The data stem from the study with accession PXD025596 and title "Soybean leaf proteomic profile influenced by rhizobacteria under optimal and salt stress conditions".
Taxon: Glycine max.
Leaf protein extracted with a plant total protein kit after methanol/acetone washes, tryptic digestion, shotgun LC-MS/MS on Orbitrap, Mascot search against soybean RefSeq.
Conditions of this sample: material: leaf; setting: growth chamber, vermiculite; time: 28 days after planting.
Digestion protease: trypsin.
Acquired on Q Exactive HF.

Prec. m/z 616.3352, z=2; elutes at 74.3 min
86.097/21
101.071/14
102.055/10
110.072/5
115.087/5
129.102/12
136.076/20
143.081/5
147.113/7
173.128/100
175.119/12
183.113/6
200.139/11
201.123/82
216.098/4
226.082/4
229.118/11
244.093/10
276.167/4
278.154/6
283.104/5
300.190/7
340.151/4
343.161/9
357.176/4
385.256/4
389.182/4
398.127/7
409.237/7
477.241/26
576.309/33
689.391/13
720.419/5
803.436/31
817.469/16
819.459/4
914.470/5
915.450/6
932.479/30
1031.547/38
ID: TVVENLVSNTR
How sure: almost certain, 99%
Chemical formula: C51H90N16O19 | Precursor error: -0.8 ppm | Matched intensity: 77% | Stretches of unproven order: T1-V2, S8-N9
Assigned peaks:
ion	m/z
immonium L/I	86.10
immonium E	102.06
a(2)	173.13
y(1)	175.12
b(2)-H2O	183.11
b(2)	201.12
int(NT)	216.10
int(EN-H2O)	226.08
int(VE)	229.12
int(EN)	244.09
y(2)	276.17
b(3)	300.19
int(VEN)	343.16
int(ENL)	357.18
y(4)	477.24
y(5)	576.31
y(6)	689.39
y(7)	803.44
y(8)-H2O	914.47
y(8)-NH3	915.45
y(8)	932.48
y(9)	1031.55